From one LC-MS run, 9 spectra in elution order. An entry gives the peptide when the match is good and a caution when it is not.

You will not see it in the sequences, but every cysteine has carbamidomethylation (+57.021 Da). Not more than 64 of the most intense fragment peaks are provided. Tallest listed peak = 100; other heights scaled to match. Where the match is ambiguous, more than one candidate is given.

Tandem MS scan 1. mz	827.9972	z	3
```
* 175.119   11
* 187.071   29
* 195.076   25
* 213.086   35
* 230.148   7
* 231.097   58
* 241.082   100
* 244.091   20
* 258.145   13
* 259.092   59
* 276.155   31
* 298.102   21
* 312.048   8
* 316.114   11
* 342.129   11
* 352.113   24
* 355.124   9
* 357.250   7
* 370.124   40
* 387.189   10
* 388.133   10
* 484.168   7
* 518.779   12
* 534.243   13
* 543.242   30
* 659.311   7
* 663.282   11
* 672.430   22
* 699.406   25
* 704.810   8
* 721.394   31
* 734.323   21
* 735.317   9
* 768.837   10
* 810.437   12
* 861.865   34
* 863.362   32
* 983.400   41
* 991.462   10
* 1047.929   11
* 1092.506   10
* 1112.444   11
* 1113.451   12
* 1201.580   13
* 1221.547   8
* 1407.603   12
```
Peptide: EEEEGGEGEEGEETKEAEEEEK
Match probability: 0.99
Other possibilities: -
Precursor error: +0.9 ppm
Matched peaks:
276.155  y2
534.243  y4
663.282  y5
734.323  y6
863.362  y7
991.462  y8
1092.506  y9
1221.547  y10
1407.603  y12
768.837  y13^2
861.865  y15^2
983.400  y18^2
1047.929  y19^2
1112.444  y20^2
259.092  b2
388.133  b3
258.145  y2-18
387.189  y3-18
241.082  b2-18
370.124  b3-18
231.097  a2
187.071  internal-EG
230.148  internal-TK
244.091  internal-EGG
298.102  internal-EEG-18
316.114  internal-EEG

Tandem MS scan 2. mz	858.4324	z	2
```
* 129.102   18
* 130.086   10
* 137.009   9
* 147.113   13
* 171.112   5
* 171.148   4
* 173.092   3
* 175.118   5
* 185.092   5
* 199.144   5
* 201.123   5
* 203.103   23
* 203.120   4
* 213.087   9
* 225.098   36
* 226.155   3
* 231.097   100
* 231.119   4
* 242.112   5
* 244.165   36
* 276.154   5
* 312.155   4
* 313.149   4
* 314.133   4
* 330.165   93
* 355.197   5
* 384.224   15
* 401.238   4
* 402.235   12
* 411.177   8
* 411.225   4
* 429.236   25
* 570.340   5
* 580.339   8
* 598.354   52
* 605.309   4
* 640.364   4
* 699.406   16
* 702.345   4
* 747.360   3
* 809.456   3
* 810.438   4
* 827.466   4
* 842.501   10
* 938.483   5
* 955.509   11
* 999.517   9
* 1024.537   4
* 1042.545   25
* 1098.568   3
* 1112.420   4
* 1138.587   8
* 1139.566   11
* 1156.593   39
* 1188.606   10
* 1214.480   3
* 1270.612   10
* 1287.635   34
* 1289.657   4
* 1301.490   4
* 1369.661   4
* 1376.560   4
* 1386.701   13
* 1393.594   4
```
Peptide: TEVVMNSQQTPVGTPK
Match probability: 0.99
Other possibilities: -
Precursor error: -3.3 ppm
Matched peaks:
147.113  y1
244.165  y2
402.235  y4
598.354  y6
699.406  y7
827.466  y8
955.509  y9
1042.545  y10
1156.593  y11
1287.635  y12
1386.701  y13
231.097  b2
330.165  b3
429.236  b4
129.102  y1-18
130.086  y1-17
226.155  y2-18
384.224  y4-18
580.339  y6-18
809.456  y8-18
810.438  y8-17
938.483  y9-17
1024.537  y10-18
1138.587  y11-18
1139.566  y11-17
1270.612  y12-17
213.087  b2-18
312.155  b3-18
411.225  b4-18
203.103  a2
401.238  a4
171.148  internal-VV-28
199.144  internal-VV
355.197  internal-TPVG

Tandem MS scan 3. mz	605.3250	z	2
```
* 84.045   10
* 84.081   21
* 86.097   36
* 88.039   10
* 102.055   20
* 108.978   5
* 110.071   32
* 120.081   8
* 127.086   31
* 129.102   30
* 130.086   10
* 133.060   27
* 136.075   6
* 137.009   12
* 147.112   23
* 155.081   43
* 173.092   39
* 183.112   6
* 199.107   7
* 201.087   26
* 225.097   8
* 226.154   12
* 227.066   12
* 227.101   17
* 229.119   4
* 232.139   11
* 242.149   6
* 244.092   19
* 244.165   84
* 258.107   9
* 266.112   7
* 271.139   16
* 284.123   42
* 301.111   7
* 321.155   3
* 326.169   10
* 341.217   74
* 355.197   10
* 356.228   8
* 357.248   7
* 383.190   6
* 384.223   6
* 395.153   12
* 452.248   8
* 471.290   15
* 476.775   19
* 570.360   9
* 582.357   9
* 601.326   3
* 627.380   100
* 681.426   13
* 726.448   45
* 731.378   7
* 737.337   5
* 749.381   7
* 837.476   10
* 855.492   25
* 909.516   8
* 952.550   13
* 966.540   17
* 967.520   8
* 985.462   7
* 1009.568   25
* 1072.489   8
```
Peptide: AEGPEVGVNLPK
Match probability: 0.99
Other possibilities: -
Precursor error: -3.8 ppm
Matched peaks:
147.112  y1
244.165  y2
357.248  y3
471.290  y4
570.360  y5
627.380  y6
726.448  y7
855.492  y8
952.550  y9
476.775  y9^2
1009.568  y10
201.087  b2
258.107  b3
129.102  y1-18
130.086  y1-17
226.154  y2-18
837.476  y8-18
173.092  a2
127.086  internal-GP-28
155.081  internal-GP
199.107  internal-PE-28
227.101  internal-PE
229.119  internal-EV
266.112  internal-EGP-18
271.139  internal-GVN
284.123  internal-EGP
326.169  internal-PEV
383.190  internal-GPEV
384.223  internal-GVNL
84.045  imm(E-18)
84.081  imm(K-17)
86.097  imm(L/I)
102.055  imm(E)
Likely interfering peptide: DQGPMVLQPPK (2+, m/z 605.32): b2 244.092, b3 301.111, y3 341.217, y5 582.357, y6 681.426, y8 909.516, y9 966.540

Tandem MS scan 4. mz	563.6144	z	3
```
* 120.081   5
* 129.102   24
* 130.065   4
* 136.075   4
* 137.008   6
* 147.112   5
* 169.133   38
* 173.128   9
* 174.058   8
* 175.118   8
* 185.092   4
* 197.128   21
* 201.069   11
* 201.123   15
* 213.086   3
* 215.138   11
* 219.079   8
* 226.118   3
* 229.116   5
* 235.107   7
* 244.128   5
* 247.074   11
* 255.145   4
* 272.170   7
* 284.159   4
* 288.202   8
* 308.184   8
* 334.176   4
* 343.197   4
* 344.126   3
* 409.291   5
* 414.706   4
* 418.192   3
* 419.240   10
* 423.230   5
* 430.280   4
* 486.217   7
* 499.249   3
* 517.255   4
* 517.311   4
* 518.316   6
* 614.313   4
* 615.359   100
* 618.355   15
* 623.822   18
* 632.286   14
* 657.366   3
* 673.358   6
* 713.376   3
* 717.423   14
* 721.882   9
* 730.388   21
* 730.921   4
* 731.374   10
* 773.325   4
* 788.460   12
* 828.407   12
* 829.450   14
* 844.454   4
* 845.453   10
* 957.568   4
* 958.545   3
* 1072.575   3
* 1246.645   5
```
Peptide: MDPVSSDKVDPVFPR
Match probability: 0.99
Other possibilities: -
Precursor error: -1.5 ppm
Matched peaks:
175.118  y1
272.170  y2
419.240  y3
615.359  y5
308.184  y5^2
730.388  y6
829.450  y7
1072.575  y9
1246.645  y11
623.822  y11^2
673.358  y12^2
721.882  y13^2
247.074  b2
344.126  b3
255.145  y2-17
713.376  y13-17^2
219.079  a2
169.133  internal-PV-28
185.092  internal-DP-28
197.128  internal-PV
213.086  internal-DP
244.128  internal-DK
284.159  internal-PVS
343.197  internal-DKV
418.192  internal-SSDK
486.217  internal-PVSSD
614.313  internal-PVSSDK
120.081  imm(F)

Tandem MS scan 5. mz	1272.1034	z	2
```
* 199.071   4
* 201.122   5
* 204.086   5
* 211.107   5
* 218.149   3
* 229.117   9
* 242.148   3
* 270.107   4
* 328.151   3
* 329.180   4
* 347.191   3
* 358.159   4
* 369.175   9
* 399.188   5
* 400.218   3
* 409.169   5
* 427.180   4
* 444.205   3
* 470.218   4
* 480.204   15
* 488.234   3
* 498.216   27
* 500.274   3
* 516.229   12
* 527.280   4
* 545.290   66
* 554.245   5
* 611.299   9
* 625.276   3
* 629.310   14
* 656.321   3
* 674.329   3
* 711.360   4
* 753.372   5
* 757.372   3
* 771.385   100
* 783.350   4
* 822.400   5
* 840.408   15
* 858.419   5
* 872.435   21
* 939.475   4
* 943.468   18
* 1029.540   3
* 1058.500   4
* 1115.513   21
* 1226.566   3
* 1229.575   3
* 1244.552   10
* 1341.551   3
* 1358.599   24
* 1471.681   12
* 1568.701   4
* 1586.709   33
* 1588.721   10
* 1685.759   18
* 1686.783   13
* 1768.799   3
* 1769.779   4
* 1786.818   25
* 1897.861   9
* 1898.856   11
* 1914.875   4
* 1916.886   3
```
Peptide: EVESALQTVDLNEGDATPEPTEAK
Match probability: 0.99
Other possibilities: -
Precursor error: +0.0 ppm
Matched peaks:
218.149  y2
347.191  y3
545.290  y5
674.329  y6
771.385  y7
872.435  y8
943.468  y9
1058.500  y10
1115.513  y11
1244.552  y12
1358.599  y13
1471.681  y14
1586.709  y15
1685.759  y16
1786.818  y17
1914.875  y18
229.117  b2
358.159  b3
516.229  b5
629.310  b6
757.372  b7
858.419  b8
329.180  y3-18
527.280  y5-18
656.321  y6-18
753.372  y7-18
1568.701  y15-18
1768.799  y17-18
1769.779  y17-17
1897.861  y18-17
211.107  b2-18
427.180  b4-18
498.216  b5-18
611.299  b6-18
840.408  b8-18
939.475  b9-18
201.122  a2
488.234  a5
242.148  internal-LQ
328.151  internal-TPE
399.188  internal-ATPE
400.218  internal-SALQ
444.205  internal-QTVD
554.245  internal-PEPTE
625.276  internal-PEPTEA
1898.856  y18-17 13C

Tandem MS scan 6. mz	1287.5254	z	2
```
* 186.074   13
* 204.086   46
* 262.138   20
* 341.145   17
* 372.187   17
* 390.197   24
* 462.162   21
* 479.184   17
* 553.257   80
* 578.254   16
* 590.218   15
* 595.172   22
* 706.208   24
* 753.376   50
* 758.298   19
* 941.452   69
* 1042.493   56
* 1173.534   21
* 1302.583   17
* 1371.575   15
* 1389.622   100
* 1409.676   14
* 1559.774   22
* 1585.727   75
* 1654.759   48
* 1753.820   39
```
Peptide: QSS[Phospho]PDQVS[Phospho]PVSEMTSTSLYQDK
Match probability: 0.80
Other possibilities: QS[Phospho]SPDQVS[Phospho]PVSEMTSTSLYQDK - 0.20
Matched peaks, taking the likeliest candidate:
262.138  y2
390.197  y3
553.257  y4
753.376  y6
941.452  y8
1042.493  y9
1173.534  y10
1302.583  y11
1389.622  y12
1585.727  y14
595.172  b5
372.187  y3-18
1654.759  y15-98
1753.820  y16-98
706.208  b6-17
341.145  internal-PDQ

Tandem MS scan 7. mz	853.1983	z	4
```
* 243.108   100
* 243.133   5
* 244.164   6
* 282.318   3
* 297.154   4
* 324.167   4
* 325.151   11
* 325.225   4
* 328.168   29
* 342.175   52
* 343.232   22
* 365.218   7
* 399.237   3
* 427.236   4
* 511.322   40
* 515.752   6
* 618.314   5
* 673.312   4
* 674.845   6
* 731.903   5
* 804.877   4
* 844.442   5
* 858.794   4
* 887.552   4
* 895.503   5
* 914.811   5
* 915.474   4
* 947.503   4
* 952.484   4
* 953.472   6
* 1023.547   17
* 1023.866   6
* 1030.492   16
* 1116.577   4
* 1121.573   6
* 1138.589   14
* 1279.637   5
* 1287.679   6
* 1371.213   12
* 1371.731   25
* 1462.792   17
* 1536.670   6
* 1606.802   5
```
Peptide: NQVPMVPAPVKDEGPMVSAPVKDQGPMVPAPVK
Match probability: 0.90
Other possibilities: -
Precursor error: +1.0 ppm
Matched peaks:
343.232  y3
511.322  y5
895.503  y9
1138.589  y11
1462.792  y14
731.903  y14^2
1371.213  y27^2
947.503  y28^3
243.108  b2
342.175  b3
325.225  y3-18
1121.573  y11-17
324.167  b3-18
325.151  b3-17
328.168  internal-VPM
365.218  internal-VPAP
427.236  internal-VPMV

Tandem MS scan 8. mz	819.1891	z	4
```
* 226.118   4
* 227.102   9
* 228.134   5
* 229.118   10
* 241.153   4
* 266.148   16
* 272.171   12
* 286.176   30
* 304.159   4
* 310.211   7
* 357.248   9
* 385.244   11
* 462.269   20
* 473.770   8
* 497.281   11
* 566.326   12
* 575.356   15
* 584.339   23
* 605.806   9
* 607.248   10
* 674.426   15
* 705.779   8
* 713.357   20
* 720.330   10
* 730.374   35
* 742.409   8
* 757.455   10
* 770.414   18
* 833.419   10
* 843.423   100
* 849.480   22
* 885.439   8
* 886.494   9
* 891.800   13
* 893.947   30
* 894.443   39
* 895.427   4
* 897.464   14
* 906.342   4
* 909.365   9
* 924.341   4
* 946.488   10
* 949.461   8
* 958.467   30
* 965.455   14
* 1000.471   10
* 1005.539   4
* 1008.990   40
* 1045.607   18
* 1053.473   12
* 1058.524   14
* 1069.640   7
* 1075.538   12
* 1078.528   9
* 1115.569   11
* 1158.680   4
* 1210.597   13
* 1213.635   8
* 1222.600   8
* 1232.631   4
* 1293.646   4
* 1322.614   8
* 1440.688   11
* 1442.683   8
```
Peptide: TALVQAPPAPVIVTETPEPAMTSGVYRPPGAR
Match probability: 0.90
Other possibilities: -
Precursor error: +1.4 ppm
Matched peaks:
497.281  y5
730.374  y14^2
843.423  y16^2
893.947  y17^2
958.467  y18^2
1008.990  y19^2
1058.524  y20^2
897.464  y26^3
286.176  b3
385.244  b4
584.339  b6
849.480  b9
1045.607  b11
1158.680  b12
885.439  y17-17^2
949.461  y18-18^2
1000.471  y19-17^2
566.326  b6-18
357.248  a4
226.118  internal-PGA
227.102  internal-PE
228.134  internal-VQ
266.148  internal-APP
310.211  internal-PVI
462.269  internal-PPAPV
575.356  internal-PPAPVI
894.443  y17^2 13C

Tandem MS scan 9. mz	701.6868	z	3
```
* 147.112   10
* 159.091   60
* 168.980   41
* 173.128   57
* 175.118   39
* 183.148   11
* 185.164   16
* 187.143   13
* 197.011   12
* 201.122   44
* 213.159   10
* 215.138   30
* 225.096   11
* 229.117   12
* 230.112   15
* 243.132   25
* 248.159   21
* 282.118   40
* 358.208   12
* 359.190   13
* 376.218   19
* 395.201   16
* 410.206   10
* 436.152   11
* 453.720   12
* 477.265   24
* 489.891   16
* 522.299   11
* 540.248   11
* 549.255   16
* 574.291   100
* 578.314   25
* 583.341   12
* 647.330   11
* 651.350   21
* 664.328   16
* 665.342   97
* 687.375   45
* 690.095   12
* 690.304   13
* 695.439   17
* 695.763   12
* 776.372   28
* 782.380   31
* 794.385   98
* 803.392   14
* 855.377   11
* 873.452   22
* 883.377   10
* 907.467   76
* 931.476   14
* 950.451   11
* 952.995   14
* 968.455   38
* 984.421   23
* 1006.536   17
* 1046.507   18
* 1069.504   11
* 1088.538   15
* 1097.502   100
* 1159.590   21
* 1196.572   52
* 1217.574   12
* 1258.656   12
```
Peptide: LTGLHEMWEVLESTTQTK
Match probability: 0.99
Other possibilities: -
Precursor error: +1.5 ppm
Matched peaks:
147.112  y1
248.159  y2
376.218  y3
477.265  y4
578.314  y5
665.342  y6
794.385  y7
907.467  y8
1006.536  y9
215.138  b2
522.299  b5
782.380  b7
968.455  b8
1097.502  b9
549.255  b9^2
1196.572  b10
358.208  y3-18
359.190  y3-17
647.330  y6-18
776.372  y7-18
950.451  b8-18
540.248  b9-18^2
187.143  a2
1069.504  a9
185.164  internal-VL-28
201.122  internal-EV-28
213.159  internal-VL
229.117  internal-EV
230.112  internal-TQ
243.132  internal-LE
159.091  imm(W)
Likely interfering peptide: SGHLTSVHSPEEHSFINSFGHENTWIGLNDR (5+, m/z 701.73): y1 175.118, b3 282.118, b4 395.201, y5 574.291, y6 687.375, y7 873.452, y9 1088.538

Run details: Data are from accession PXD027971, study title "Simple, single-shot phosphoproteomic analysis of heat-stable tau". Species listed for the study: Macaca mulatta and Rattus norvegicus. Sample conditions: material: dorsolateral prefrontal cortex; time: 15.5 years of age; age group: young; extract: heat-stable fraction, total lysate (unenriched). Proteolytic enzyme: trypsin. Spectra were acquired on Q Exactive.